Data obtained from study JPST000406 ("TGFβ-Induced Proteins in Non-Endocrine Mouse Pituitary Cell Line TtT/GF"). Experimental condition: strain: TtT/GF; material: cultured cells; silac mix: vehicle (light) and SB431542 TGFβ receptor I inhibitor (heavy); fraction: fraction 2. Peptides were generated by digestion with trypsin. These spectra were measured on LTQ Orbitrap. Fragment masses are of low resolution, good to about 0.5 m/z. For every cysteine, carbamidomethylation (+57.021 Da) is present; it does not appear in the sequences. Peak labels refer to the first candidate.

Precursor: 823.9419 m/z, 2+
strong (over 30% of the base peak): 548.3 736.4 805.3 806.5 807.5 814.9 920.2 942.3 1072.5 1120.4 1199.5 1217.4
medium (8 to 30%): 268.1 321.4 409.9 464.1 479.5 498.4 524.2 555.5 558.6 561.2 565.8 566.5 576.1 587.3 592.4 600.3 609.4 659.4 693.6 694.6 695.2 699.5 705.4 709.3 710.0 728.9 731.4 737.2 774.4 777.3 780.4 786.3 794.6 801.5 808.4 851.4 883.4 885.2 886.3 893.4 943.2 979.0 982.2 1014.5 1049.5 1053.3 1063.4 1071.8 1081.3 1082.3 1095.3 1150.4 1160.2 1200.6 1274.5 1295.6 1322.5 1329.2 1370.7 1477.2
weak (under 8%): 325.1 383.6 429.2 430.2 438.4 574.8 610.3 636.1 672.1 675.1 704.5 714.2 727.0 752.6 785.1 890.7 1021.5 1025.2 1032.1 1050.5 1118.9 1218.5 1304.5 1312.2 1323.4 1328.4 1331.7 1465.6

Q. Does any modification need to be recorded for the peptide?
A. Yes. What should be reported: a heavy SILAC label on K17.

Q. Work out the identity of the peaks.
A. 268.1: y2, 325.1: y3, 430.2: b5, 438.4: y4, 609.4: y12++, 709.3: b8-H2O, 727.0: b8, 736.4: y7, 774.4: y16++, 807.5: y8, 808.4: y8 isotope, 814.9: prec-H2O++, 893.4: b10-H2O, 920.2: y9, 1049.5: y10, 1050.5: y10 isotope, 1063.4: b12-H2O, 1081.3: b12, 1120.4: y11, 1217.4: y12, 1218.5: y12 isotope, 1274.5: y13, 1304.5: b14-H2O, 1322.5: b14, 1323.4: b14 isotope, 1331.7: y14

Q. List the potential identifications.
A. VSEGGPAEIAGLQIGDK(+6), probability 0.99

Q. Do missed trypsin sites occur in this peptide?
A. The peptide contains none.

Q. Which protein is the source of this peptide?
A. Tax1-binding protein 3 (Tax1bp3, Q9DBG9), residues 60 to 76.